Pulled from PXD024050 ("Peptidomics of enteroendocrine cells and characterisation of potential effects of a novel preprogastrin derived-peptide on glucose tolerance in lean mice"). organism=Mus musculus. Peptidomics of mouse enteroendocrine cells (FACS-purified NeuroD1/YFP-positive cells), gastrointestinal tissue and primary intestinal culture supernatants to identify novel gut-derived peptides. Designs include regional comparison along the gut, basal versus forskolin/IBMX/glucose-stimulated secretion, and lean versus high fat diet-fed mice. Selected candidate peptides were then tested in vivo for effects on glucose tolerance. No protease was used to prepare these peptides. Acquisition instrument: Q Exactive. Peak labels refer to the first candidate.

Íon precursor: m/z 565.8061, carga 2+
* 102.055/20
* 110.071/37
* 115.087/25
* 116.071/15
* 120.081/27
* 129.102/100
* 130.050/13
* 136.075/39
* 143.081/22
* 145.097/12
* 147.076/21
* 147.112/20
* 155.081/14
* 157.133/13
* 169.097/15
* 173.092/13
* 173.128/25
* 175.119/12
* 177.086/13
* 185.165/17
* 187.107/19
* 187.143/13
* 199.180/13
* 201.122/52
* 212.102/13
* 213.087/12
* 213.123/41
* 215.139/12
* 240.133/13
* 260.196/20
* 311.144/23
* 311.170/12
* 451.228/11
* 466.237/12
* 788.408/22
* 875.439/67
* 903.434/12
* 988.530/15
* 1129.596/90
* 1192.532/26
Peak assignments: 115.087 -> a2 | 129.102 -> y1-H2O | 143.081 -> b2 | 147.112 -> y1 | 260.196 -> y2 | 788.408 -> y7 | 875.439 -> y8 | 988.530 -> y9
Proposed peptide: AALSDQGLDIK (confidence 0.99)
Calculated monoisotopic mass: 1129.5979 Da; Mass error: -0.2 ppm; Bonds covered: 5 of 10; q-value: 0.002; Protein: Palladin (Palld, Q9ET54); Location: 1374-1384; Taxon: Mus musculus